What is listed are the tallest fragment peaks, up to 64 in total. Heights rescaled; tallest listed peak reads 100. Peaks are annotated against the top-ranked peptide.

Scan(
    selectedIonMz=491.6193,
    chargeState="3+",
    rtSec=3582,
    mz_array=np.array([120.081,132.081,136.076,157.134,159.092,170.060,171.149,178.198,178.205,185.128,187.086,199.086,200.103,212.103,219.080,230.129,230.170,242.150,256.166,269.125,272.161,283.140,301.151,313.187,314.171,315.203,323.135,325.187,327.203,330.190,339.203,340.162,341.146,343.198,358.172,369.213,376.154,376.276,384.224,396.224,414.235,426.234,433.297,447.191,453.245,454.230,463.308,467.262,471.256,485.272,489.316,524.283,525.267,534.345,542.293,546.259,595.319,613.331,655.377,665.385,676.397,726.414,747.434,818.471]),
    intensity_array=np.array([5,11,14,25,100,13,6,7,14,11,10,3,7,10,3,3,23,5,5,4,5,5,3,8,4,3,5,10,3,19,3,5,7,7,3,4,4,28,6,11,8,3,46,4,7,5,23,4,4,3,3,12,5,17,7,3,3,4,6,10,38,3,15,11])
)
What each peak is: 157.134 a(2) | 159.092 imm. W | 185.128 b(2) | 200.103 internal QA | 230.170 intact tag | 242.150 internal LQ | 256.166 internal ALA | 272.161 internal SAL | 313.187 b(3) | 327.203 internal ALAA | 330.190 y(4)-NH3²⁺ | 343.198 internal ASAL | 358.172 internal QASA | 376.276 y(1) | 384.224 b(4) | 433.297 y(2) | 453.245 b(5)-H2O | 454.230 b(5)-NH3 | 471.256 b(5) | 524.283 b(6)-H2O | 525.267 b(6)-NH3 | 542.293 b(6) | 655.377 b(7) | 676.397 y(4) | 726.414 b(8) | 747.434 y(5) | 818.471 y(6)
Leading candidate: ALQASALAAWGGK(tmt) - firm
Modifications: a TMT 6/10/11-plex tag on K13; Molecular formula: C64[13C]4H110N17[15N]O18; Precursor error: +0.7 ppm; Explained intensity: 62%; From protein: Fructose-bisphosphate aldolase B (Aldob, Q91Y97); Location: 305-317

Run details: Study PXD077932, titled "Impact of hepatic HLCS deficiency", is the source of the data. The material is from Mus musculus. Sample details: run type: fraction series; material: liver; genotype: Hlcs floxed; time: 24 h fasted; tmt mix: eGFP-injected control and iCre-injected Hlcs liver knockout; fraction: 23. The proteins underwent trypsin digestion. Spectra were acquired by HCD fragmentation; the instrument was Orbitrap Fusion Lumos.